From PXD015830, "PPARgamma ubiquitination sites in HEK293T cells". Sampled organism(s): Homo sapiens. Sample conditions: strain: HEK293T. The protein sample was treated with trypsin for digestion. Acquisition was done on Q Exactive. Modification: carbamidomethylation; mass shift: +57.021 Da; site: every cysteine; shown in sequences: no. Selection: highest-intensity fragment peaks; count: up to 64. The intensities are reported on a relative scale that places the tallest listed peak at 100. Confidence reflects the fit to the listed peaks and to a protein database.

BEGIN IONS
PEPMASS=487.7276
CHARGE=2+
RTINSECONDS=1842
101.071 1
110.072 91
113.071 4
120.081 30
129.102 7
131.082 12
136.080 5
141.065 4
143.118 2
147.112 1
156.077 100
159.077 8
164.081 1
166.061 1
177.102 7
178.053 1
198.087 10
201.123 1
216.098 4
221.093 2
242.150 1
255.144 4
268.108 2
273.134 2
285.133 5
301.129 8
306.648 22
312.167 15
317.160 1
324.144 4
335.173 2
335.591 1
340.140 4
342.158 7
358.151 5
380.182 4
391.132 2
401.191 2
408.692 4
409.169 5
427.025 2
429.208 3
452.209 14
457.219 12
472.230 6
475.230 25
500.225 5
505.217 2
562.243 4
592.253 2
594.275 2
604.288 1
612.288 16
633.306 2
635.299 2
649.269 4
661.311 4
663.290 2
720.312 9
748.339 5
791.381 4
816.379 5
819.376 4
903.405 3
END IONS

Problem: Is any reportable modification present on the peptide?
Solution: None.

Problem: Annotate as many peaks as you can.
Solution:
ion	m/z
y(1)	156.077
immonium H	110.072
immonium F	120.081
y(4)	475.230
y(5) 2+	306.648
y(5)	612.288
y(3)	312.167
y(8) 2+	452.209
a(2)	131.082
y(4)-H2O	457.219
b(3)-H2O	198.087
b(7)	720.312
internal-HY	301.129
b(2)	159.077
internal-GFH	342.158
a(5)	472.230
b(5)	500.225
internal-HYG	358.151
y(7)	816.379
internal-FH	285.133
b(2)-H2O	141.065
a(8)	791.381
y(6) 2+	380.182
y(7) 2+	408.692
b(8)	819.376
y(2)	255.144
b(3)	216.098
y(8)	903.405
internal-HY-CO	273.134
internal-GFHY	505.217
b(6)	663.290
b(8)-H2O 2+	401.191
internal-YG	221.093

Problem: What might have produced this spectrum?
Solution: ASGFHYGVH
Confidence in the match: firm, 99%

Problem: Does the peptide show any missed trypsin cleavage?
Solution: It has none.